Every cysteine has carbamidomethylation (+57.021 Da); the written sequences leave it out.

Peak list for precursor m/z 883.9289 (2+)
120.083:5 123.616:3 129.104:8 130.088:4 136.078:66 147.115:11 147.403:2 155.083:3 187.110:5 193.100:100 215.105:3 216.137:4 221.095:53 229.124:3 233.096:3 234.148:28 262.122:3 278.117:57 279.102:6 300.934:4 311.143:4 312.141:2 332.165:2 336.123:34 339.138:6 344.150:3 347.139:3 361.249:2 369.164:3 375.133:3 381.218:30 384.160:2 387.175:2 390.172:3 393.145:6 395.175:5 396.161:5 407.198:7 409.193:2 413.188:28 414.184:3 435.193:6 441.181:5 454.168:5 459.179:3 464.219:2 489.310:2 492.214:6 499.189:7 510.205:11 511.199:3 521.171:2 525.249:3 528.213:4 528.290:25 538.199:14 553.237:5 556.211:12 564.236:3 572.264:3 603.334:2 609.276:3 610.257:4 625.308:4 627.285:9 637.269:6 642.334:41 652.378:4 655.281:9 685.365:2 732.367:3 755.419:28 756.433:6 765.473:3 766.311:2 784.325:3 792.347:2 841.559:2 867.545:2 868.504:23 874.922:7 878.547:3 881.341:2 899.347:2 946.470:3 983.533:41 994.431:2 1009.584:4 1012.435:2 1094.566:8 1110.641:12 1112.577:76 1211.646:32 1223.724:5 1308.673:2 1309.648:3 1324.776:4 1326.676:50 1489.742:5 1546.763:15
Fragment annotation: 147.12 = y1 +K | 234.15 = y2 +S | 381.22 = y3 +F | 528.29 = y4 +F | 642.33 = y5 +N | 755.42 = y6 +L | 868.50 = y7 +L | 983.53 = y8 +D | 1112.58 = y9 +E | 1211.65 = y10 +V | 1326.68 = y11 +D | 1489.74 = y12 +Y | 1546.76 = y13 +G | 221.10 = b2 +GY | 278.12 = b3 +G | 441.18 = b4 +Y | 556.21 = b5 +D | 655.28 = b6 +V | 784.33 = b7 +E | 899.35 = b8 +D | 1012.44 = b9 +L | 129.10 = y1-H2O | 130.09 = y1-NH3 | 216.14 = y2-H2O | 625.31 = y5-NH3 | 1094.57 = y9-H2O | 1308.67 = y11-H2O | 1309.65 = y11-NH3 | 538.20 = b5-H2O | 637.27 = b6-H2O | 766.31 = b7-H2O | 881.34 = b8-H2O | 994.43 = b9-H2O | 193.10 = a2 | 413.19 = a4 | 528.21 = a5 | 627.29 = a6 | 874.92 = precursor-H2O++ | 187.11 = int. DV-CO | 215.11 = int. DV | 262.12 = int. NF | 279.10 = int. YD | 336.12 = int. GYD | 344.15 = int. DVE | 384.16 = int. YGY | 409.19 = int. NFF | 435.19 = int. GYDV | 459.18 = int. DVED | 499.19 = int. YGYD | 120.08 = immonium F | 136.08 = immonium Y
Proposed peptide: GYGYDVEDLLNFFSK
Confidence: very high
Elemental formula: C83H115N17O26
Theoretical neutral mass: 1765.8199 Da
Mass error: +13.2 ppm
Share of listed intensity explained: 83%
Residues whose order the peaks leave open: G1-Y2
Looks chimeric with: GVGPMTITMLLYQTIK, 2+, precursor 883.50. Ions: 361.25 = y3 | 489.31 = y4 | 652.38 = y5 | 878.55 = y7 | 1009.58 = y8 | 1110.64 = y9 | 1223.72 = y10 | 1324.78 = y11

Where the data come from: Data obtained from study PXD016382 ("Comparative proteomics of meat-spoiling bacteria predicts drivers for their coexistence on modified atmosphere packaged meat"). Experimental condition: material: bacterial cells; medium: meat simulation medium; time: exponential growth phase. Digested with trypsin. Instrument = Q Exactive HF-X; fragmentation = HCD.